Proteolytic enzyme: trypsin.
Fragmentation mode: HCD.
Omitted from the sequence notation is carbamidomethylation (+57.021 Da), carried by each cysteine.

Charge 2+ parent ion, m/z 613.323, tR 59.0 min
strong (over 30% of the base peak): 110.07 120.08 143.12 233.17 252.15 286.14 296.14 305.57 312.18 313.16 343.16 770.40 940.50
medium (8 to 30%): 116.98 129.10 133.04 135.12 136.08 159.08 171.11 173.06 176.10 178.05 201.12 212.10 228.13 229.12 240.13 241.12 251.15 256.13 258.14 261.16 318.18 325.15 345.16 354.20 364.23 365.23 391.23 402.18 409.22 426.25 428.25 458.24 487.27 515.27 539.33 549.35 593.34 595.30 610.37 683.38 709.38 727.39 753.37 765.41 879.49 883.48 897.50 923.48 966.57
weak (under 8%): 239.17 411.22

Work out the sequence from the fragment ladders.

Neutral mass 1224.631 Da (precursor m/z 613.323, 2+).

From the C-terminus, the y series, with water plus one proton (19.018) as its origin:
y1 176.10: +157.08 = R(+0.98)
y2 313.16: +137.06 = H
y3 426.25: +113.09 = L/I
y4 539.33: +113.08 = L/I
y5 610.37: +71.04 = A
y6 770.40: +160.03 = C(+57.02)
y7 883.48: +113.08 = L/I
y8 940.50: +57.02 = G
Between the last y ion and the whole peptide (MH+): 285.14 = a gap consistent with E + R, or V + W

From the N-terminus, the b series, with one proton (1.007) as its origin:
b2 173.06: +172.05 = a gap consistent with D + G
b3 286.14: +113.08 = L/I
b4 343.16: +57.02 = G

Putting the steps together: [172.05]LGLCALLHR[Deamidated]. This is not a full sequence. Leu and Ile weigh the same, so both are written L.

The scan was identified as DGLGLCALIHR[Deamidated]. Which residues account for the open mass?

172.05 = DG (calculated 172.048)
Calculated mass 1224.628 Da; observed 1224.631 Da.

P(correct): 90%
Explained peaks: 176.10 y1 +R[Deamidated], 313.16 y2 +H, 426.25 y3 +I, 539.33 y4 +L, 610.37 y5 +A, 770.40 y6 +C, 883.48 y7 +L, 940.50 y8 +G, 173.06 b2 +DG, 286.14 b3 +L, 343.16 b4 +G, 159.08 y1-NH3, 296.14 y2-NH3, 409.22 y3-NH3, 593.34 y5-NH3, 753.37 y6-NH3, 923.48 y8-NH3, 325.15 b4-H2O, 258.14 a3, 143.12 int GL-CO, 171.11 int GL, 228.13 int GLG, 251.15 int IH, 345.16 int LCA, 364.23 int LIH, 402.18 int GLCA, 458.24 int LCAL, 110.07 immonium H, 133.04 immonium C(cam)